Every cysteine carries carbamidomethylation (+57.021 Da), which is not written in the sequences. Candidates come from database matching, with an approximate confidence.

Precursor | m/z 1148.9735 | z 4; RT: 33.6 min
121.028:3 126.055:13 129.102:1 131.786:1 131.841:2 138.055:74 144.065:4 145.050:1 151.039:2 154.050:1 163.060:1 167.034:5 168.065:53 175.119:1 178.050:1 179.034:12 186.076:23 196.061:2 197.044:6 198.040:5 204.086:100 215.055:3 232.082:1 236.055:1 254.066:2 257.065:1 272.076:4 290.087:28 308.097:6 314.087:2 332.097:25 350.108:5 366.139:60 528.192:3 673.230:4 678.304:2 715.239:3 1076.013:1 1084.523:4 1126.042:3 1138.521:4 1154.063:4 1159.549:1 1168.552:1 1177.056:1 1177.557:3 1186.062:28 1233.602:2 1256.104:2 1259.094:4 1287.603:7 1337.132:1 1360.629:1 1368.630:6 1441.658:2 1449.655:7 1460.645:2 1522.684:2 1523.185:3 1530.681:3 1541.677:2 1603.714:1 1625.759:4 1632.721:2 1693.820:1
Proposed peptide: not identified

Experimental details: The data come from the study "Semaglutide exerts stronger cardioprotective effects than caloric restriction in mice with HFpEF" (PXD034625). Sampled organism(s): Mus musculus. Aged female mice were fed a high-fat diet with angiotensin II infusion to model HFpEF, then treated with semaglutide, vehicle or pair feeding, and compared with chow controls. Left ventricle and plasma proteomes were measured. Sample conditions: material: blood plasma. Protease used: trypsin. MS2 fragmentation method: HCD.